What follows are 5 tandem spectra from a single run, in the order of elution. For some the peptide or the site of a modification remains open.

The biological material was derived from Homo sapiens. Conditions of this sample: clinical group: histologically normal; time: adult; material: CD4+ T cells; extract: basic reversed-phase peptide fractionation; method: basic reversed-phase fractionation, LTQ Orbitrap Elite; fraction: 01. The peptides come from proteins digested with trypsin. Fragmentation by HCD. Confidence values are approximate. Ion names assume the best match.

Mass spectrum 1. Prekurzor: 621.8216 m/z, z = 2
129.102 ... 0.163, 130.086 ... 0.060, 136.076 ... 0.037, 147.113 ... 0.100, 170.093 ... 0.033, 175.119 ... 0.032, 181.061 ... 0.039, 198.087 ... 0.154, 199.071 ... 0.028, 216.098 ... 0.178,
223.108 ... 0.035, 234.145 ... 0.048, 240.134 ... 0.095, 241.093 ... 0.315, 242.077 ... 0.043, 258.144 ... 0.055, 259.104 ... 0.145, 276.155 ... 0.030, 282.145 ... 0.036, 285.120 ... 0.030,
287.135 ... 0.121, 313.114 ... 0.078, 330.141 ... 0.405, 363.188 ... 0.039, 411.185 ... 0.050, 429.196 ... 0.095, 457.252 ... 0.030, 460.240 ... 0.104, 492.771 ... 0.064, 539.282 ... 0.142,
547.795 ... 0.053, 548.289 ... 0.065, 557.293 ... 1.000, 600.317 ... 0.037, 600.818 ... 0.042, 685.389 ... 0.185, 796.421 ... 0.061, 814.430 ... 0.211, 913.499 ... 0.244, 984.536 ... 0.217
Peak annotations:
  147.113 y(1)
  276.155 y(2)
  363.188 y(3)
  460.240 y(4)
  557.293 y(5)
  685.389 y(6)
  814.430 y(7)
  913.499 y(8)
  457.252 y(8)²⁺
  984.536 y(9)
  492.771 y(9)²⁺
  259.104 b(2)
  330.141 b(3)
  129.102 y(1)-H2O
  130.086 y(1)-NH3
  258.144 y(2)-H2O
  539.282 y(5)-H2O
  796.421 y(7)-H2O
  547.795 y(10)-H2O²⁺
  548.289 y(10)-NH3²⁺
  241.093 b(2)-H2O
  242.077 b(2)-NH3
  313.114 b(3)-NH3
  282.145 PPS internal
  411.185 PPSE internal
Plausible peptides:
- (+43.01)-SQAVEKPPSEK: almost certain, 99%
Order not shown by the fragments: S1-Q2

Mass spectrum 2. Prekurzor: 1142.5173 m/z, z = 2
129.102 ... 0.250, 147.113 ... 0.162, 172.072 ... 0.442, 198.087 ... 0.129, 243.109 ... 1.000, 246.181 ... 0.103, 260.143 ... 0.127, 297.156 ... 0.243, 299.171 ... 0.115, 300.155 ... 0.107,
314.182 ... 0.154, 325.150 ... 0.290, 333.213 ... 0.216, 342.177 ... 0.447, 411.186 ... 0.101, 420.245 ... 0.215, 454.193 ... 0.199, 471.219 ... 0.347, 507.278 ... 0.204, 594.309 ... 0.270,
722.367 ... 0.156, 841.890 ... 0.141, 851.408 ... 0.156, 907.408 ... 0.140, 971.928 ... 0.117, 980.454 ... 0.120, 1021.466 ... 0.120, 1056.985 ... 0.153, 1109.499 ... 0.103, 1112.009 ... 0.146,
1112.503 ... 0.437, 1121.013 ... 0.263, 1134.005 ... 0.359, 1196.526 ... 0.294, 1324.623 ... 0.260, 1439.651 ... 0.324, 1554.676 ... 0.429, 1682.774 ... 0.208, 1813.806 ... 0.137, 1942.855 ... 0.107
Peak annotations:
  147.113 y(1)
  246.181 y(2)
  333.213 y(3)
  420.245 y(4)
  507.278 y(5)
  594.309 y(6)
  722.367 y(7)
  851.408 y(8)
  980.454 y(9)
  1109.499 y(10)
  1196.526 y(11)
  1324.623 y(12)
  1439.651 y(13)
  1554.676 y(14)
  1682.774 y(15)
  841.890 y(15)²⁺
  1813.806 y(16)
  907.408 y(16)²⁺
  1942.855 y(17)
  971.928 y(17)²⁺
  1021.466 y(18)²⁺
  1056.985 y(19)²⁺
  172.072 b(1)
  243.109 b(2)
  342.177 b(3)
  471.219 b(4)
  129.102 y(1)-H2O
  325.150 b(3)-NH3
  454.193 b(4)-NH3
  314.182 a(3)
  1134.005 precursor-NH3²⁺
  260.143 MK internal
  300.155 AVE internal
Plausible peptides:
- (+43.01)-QAVEMKN(+0.98)DKSEEEQSSSSVK: almost certain, 99%
Order not shown by the fragments: none

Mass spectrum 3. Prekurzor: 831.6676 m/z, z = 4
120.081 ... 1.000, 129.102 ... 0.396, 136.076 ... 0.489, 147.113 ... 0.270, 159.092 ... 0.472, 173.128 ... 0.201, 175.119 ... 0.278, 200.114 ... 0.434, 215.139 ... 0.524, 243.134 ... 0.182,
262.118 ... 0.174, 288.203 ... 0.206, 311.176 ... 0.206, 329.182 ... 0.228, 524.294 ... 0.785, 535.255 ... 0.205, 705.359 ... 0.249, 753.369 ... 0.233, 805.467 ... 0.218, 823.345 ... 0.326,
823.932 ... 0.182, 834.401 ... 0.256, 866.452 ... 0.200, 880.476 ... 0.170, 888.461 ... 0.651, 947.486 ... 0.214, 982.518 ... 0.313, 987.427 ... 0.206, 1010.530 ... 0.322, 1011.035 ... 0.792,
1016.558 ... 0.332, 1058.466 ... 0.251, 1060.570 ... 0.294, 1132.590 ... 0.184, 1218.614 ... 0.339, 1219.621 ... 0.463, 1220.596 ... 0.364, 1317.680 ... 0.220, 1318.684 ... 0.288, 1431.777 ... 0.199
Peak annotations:
  175.119 y(1)
  288.203 y(2)
  888.461 y(7)
  1016.558 y(8)
  1218.614 y(10)
  1317.680 y(11)
  823.932 y(14)²⁺
  880.476 y(15)²⁺
  982.518 y(17)²⁺
  1011.035 y(18)²⁺
  1060.570 y(19)²⁺
  243.134 b(2)
  215.139 a(2)
  262.118 GGF internal
  120.081 imm F
  1219.621 y(10) iso1
  1318.684 y(11) iso1
Plausible peptides:
- EIIDTNGAGDAFVGGFLSQ(+0.98)LVSDKPLTEC(+57.02)IR: more likely than not, 65%
- EIIDTN(+0.98)GAGDAFVGGFLSQLVSDKPLTEC(+57.02)IR: less likely, 25%
The fragments leave the site open.

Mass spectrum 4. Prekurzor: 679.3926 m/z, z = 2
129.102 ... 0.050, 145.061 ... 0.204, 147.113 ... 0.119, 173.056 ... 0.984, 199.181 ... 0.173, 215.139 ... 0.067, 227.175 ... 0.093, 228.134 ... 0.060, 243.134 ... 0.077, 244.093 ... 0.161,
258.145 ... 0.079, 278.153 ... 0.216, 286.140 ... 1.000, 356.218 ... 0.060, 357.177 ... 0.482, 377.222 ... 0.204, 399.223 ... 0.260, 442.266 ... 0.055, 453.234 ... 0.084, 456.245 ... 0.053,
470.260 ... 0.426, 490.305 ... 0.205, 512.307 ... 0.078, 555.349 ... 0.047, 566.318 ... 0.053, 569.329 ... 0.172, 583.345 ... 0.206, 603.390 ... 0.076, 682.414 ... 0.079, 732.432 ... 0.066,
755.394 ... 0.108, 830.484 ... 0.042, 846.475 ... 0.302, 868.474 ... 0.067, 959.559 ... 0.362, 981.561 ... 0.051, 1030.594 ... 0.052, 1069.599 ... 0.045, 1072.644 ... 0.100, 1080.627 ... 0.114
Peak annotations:
  147.113 y(1)
  278.153 y(2)
  377.222 y(3)
  490.305 y(4)
  603.390 y(5)
  732.432 y(6)
  846.475 y(7)
  959.559 y(8)
  1072.644 y(9)
  173.056 b(1)
  286.140 b(2)
  399.223 b(3)
  512.307 b(4)
  755.394 b(6)
  868.474 b(7)
  981.561 b(8)
  1080.627 b(9)
  129.102 y(1)-H2O
  145.061 a(1)
  258.145 a(2)
  199.181 LI-CO internal
  215.139 EI-CO internal
  227.175 LI internal
  228.134 IN internal
  243.134 EI internal
  244.093 NE internal
  356.218 EIL internal
  357.177 INE internal
  470.260 IINE internal
Plausible peptides:
- (+43.01)-ELIINEILVMK: almost certain, 99%
Order not shown by the fragments: none

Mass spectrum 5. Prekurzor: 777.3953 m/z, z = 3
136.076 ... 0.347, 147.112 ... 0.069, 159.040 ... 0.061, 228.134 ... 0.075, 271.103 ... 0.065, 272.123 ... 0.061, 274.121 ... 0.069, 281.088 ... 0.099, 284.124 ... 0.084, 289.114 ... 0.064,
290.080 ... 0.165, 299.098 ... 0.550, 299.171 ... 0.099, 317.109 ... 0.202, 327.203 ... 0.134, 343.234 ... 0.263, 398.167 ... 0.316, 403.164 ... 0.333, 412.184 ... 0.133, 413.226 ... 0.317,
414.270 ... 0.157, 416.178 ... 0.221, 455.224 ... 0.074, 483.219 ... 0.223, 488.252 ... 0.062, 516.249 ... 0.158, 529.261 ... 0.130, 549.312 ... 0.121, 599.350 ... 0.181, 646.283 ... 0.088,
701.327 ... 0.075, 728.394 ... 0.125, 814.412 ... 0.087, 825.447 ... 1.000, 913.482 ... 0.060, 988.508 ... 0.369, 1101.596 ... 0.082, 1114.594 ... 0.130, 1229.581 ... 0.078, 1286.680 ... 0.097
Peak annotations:
  147.112 y(1)
  343.234 y(3)
  414.270 y(4)
  599.350 y(6)
  728.394 y(7)
  825.447 y(8)
  413.226 y(8)²⁺
  988.508 y(9)
  1101.596 y(10)
  1286.680 y(12)
  159.040 b(1)
  317.109 b(3)
  416.178 b(4)
  529.261 b(5)
  1229.581 b(11)
  299.098 b(3)-H2O
  398.167 b(4)-H2O
  289.114 a(3)
  228.134 IN internal
  274.121 LC(+57.02) internal
  284.124 PEG internal
  290.080 C(+57.02)E internal
  299.171 INA internal
  403.164 LC(+57.02)E internal
  412.184 PEGQ internal
  483.219 PEGQA internal
  516.249 LC(+57.02)EL internal
  136.076 imm Y
Plausible peptides:
- (+43.01)-DGTVLC(+57.02)ELINALYPEGQAPVK: almost certain, 99%
Order not shown by the fragments: G2-T3, C6-I9, N10-A11, G16-Q17, P19-V20